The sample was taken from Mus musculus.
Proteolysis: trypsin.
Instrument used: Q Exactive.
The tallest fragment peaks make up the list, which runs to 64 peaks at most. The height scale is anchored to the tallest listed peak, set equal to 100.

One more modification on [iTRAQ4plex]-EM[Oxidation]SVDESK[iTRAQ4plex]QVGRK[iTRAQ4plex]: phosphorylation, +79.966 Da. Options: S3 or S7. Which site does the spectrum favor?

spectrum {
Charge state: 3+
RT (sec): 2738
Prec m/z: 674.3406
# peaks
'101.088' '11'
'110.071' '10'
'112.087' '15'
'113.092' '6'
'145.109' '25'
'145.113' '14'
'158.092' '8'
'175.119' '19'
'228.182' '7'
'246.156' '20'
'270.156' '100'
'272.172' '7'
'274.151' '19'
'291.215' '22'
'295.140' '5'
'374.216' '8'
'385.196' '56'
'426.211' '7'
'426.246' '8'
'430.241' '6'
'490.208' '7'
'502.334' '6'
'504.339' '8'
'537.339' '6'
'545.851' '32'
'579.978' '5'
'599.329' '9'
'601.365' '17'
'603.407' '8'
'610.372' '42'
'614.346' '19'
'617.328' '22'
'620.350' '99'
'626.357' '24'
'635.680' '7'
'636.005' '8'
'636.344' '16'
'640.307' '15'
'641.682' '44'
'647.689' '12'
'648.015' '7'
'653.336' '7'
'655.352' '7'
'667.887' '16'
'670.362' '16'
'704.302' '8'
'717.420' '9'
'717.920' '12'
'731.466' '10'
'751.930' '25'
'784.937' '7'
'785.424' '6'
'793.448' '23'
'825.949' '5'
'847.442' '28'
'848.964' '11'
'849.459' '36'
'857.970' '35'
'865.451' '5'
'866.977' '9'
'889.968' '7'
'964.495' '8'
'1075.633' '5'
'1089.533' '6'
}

Site assignment: S3 ([iTRAQ4plex]-EM[Oxidation]S[Phospho]VDESK[iTRAQ4plex]QVGRK[iTRAQ4plex]). A fit to y7++ at 545.851, y8++ at 610.372 and y9++ at 667.887 is obtained with S3 and not with S7.

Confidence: 0.99
Peak assignments:
112.087 imm. R-NH3
145.109 intact tag
246.156 a1
274.151 b1
291.215 y1
490.208 b3-H3PO4
502.334 y6++
504.339 y3
537.339 y7-NH3++
545.851 y7++
601.365 y8-H2O++
603.407 y4
610.372 y8++
641.682 prec-H3PO4+++
667.887 y9++
704.302 b5-H3PO4
717.420 y10++
717.920 y10++ isotope
731.466 y5
751.930 y11-H3PO4++